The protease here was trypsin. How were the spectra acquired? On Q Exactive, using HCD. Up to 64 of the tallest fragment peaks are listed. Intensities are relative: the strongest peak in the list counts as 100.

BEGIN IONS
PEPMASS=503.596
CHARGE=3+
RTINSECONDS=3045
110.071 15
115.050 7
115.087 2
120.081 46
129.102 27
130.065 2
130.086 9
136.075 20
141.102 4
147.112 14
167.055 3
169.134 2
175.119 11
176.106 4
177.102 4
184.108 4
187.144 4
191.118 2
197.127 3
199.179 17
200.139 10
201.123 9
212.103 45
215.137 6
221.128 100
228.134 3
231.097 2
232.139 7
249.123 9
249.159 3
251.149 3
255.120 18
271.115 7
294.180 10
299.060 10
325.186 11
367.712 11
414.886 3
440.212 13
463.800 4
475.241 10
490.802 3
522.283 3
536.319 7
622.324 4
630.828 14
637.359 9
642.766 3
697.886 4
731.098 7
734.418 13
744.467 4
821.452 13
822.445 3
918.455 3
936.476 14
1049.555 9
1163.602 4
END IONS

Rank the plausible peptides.
TFPNIDSPTK[GG]FK (0.99)

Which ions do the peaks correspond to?
- 147.112: y1+ +K
- 294.180: y2+ +F
- 536.319: y3+ +K[GG]
- 637.359: y4+ +T
- 734.418: y5+ +P
- 367.712: y5++
- 821.452: y6+ +S
- 936.476: y7+ +D
- 1049.555: y8+ +I
- 1163.602: y9+ +N
- 630.828: y10++ +P
- 249.123: b2+ +TF
- 129.102: y1-H2O+
- 130.086: y1-NH3+
- 918.455: y7-H2O+
- 622.324: y10-NH3++
- 221.128: a2+
- 184.108: internal PN-CO
- 200.139: internal NI-CO
- 212.103: internal PN
- 228.134: internal NI
- 325.186: internal PNI
- 440.212: internal PNID
- 120.081: F immonium

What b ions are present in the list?
b2.